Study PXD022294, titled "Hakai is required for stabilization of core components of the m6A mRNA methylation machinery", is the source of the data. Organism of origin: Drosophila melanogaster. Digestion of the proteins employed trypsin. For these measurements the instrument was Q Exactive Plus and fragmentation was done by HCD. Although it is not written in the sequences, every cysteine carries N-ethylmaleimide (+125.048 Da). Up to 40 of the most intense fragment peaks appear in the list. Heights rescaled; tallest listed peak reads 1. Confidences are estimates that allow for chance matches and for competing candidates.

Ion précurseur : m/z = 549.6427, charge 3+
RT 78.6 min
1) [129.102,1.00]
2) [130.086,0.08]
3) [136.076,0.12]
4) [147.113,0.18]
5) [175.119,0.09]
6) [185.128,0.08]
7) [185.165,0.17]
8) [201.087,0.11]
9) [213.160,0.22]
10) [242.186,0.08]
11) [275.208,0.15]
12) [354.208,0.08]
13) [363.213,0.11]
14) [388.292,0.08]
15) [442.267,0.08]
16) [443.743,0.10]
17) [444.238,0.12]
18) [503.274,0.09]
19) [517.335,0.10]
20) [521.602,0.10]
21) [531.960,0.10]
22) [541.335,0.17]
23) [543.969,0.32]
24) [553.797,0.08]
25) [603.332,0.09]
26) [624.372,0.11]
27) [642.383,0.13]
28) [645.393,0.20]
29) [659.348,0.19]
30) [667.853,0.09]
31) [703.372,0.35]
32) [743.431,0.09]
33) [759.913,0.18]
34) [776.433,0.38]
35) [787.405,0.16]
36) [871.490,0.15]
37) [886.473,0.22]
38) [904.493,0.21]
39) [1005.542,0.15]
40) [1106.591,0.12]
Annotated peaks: y1 +K (147.113) | y2 +K (275.208) | y3 +I (388.292) | y4 +E (517.335) | y5 +Q (645.393) | y6 +M (776.433) | y7 +Q (904.493) | y8 +T (1005.542) | y8++ (503.274) | y9 +T (1106.591) | y9++ (553.797) | y10++ +V (603.332) | y11++ +E (667.853) | y12++ +A (703.372) | y13++ +L (759.913) | b2 +KL (242.186) | b4 +AE (442.267) | b5 +V (541.335) | b6 +T (642.383) | b7 +T (743.431) | b8 +Q (871.490) | y1-H2O (129.102) | y1-NH3 (130.086) | y7-H2O++ (443.743) | y7-NH3++ (444.238) | b6-H2O (624.372) | b7-H2O++ (363.213) | precursor-NH3+++ (543.969) | LA internal (185.128) | AE internal (201.087)
First choice: KLAEVTTQMQEIKK
Probability correct: 99%
Formula: C71H127N19O23S
Precursor error: -0.6 ppm
Intensity explained: 78%
Bonds covered: 13 of 13
Stretches of unproven order: none